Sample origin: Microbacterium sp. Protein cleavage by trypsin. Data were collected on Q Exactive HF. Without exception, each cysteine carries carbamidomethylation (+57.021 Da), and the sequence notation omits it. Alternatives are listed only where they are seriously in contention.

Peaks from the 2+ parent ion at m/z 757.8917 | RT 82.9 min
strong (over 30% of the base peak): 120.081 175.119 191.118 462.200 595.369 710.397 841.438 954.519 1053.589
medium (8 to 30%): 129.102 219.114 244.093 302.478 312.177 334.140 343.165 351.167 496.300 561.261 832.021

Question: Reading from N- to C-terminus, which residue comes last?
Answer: R, that is, arginine.

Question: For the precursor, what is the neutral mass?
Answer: M = (m/z − 1.00728) × 2 = 1513.769 Da.

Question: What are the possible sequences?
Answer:
  AFDQVLMDVALHR: 99%

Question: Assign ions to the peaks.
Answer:
120.081,F immonium
954.519,y(8)
841.438,y(7)
175.119,y(1)
710.397,y(6)
191.118,a(2)
462.200,b(4)
1053.589,y(9)
595.369,y(5)
244.093,int(DQ)
219.114,b(2)
496.300,y(4)
334.140,b(3)
312.177,y(2)
561.261,b(5)
343.165,int(DQV)

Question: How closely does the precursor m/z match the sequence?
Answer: Computed m/z 757.8928, giving -1.5 ppm error.